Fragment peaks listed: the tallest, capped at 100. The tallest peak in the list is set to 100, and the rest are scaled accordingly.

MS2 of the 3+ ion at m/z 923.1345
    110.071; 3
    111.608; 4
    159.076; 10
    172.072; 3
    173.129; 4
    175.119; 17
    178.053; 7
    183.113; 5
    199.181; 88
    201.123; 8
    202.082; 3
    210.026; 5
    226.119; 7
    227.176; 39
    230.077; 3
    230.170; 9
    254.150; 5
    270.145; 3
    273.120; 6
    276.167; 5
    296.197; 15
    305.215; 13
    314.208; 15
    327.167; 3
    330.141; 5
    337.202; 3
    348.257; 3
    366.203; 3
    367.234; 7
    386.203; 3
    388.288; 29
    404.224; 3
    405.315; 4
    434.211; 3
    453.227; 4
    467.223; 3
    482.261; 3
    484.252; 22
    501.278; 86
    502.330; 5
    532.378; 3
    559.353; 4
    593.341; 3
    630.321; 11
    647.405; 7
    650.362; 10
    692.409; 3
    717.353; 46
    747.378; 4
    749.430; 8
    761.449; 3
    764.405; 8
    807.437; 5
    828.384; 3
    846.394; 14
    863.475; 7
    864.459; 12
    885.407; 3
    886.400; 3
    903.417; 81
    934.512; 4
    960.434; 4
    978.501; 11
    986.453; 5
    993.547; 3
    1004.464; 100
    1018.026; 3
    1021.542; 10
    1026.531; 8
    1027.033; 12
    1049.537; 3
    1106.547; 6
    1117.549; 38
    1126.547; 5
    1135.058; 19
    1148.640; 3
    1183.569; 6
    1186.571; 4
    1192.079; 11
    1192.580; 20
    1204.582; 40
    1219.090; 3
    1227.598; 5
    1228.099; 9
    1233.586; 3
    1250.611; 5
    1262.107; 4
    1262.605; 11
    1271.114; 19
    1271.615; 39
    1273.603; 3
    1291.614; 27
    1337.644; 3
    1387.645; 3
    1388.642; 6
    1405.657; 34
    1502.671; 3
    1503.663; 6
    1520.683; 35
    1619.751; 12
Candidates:
  IISANGC[Carbamidomethyl]K[TMTpro]VDNSSLTGESEPQTR [0.99]
Mods: carbamidomethylation on C7 and a TMTpro tag on K8; Monoisotopic mass: 2766.3779 Da; Precursor mass error: +1.4 ppm; From protein: Sodium/potassium-transporting ATPase subunit alpha-1 (Atp1a1, Q8VDN2); Residues: 205-227; Neutral mass: 2766.382 Da; Residues whose order the peaks leave open: none
Fragment assignments: 159.08 = int(SA), 172.07 = int(NG), 173.13 = int(IS-CO), 175.12 = y1+, 183.11 = int(IS-H2O), 199.18 = a2+, 201.12 = int(IS), 202.08 = int(NS), 226.12 = int(PQ), 227.18 = b2+, 230.08 = int(DN), 273.12 = int(SAN), 276.17 = y2+, 296.20 = b3-H2O+, 305.22 = tag ion, 314.21 = b3+, 327.17 = int(PQT), 330.14 = int(SANG), 367.23 = b4-H2O+, 386.20 = int(ISAN), 404.22 = y3+, 482.26 = b5-NH3+, 484.25 = y4-NH3+, 501.28 = y4+, 532.38 = int(K[TMTpro]V), 593.34 = int(C[Carbamidomethyl]K[TMTpro]), 630.32 = y5+, 647.41 = int(K[TMTpro]VD), 650.36 = int(GC[Carbamidomethyl]K[TMTpro]), 692.41 = int(C[Carbamidomethyl]K[TMTpro]V), 717.35 = y6+, 749.43 = int(GC[Carbamidomethyl]K[TMTpro]V), 761.45 = int(K[TMTpro]VDN), 764.41 = int(NGC[Carbamidomethyl]K[TMTpro]), 807.44 = int(C[Carbamidomethyl]K[TMTpro]VD), 828.38 = y7-H2O+, 846.39 = y7+, 885.41 = y8-H2O+, 903.42 = y8+, 986.45 = y9-H2O+, 1004.46 = y9+, 1018.03 = y16-NH3++, 1026.53 = y16++, 1027.03 = y16++ iso1, 1106.55 = y17++, 1117.55 = y10+, 1126.55 = y18-NH3++, 1135.06 = y18++, 1148.64 = b8+, 1183.57 = y19-NH3++, 1186.57 = y11-H2O+, 1192.08 = y19++, 1192.58 = y19++ iso1, 1204.58 = y11+, 1219.09 = y20-NH3++, 1227.60 = y20++, 1228.10 = y20++ iso1, 1262.11 = y21-H2O++, 1262.61 = y21-NH3++, 1271.11 = y21++, 1271.62 = y21++ iso1, 1273.60 = y12-H2O+, 1291.61 = y12+, 1387.65 = y13-H2O+, 1388.64 = y13-NH3+, 1405.66 = y13+, 1502.67 = y14-H2O+, 1503.66 = y14-NH3+, 1520.68 = y14+, 1619.75 = y15+

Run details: Species listed for the study: Acyrthosiphon pisum and Mus musculus. Conditions of this sample: material: tissue membrane protein fraction (pooled TMT mix of six tissues); tmt channels: kidney, heart, brain, liver, brown adipose tissue, white adipose tissue (2 replicates each), tissue mixture; extract: SDC-ACE enriched de-palmitoylated peptides; method: TMTpro labelling, high pH RP fractionation, Orbitrap Exploris 480, HCD; fraction: high pH fraction 05. Digested with trypsin. The spectra were recorded with HCD fragmentation.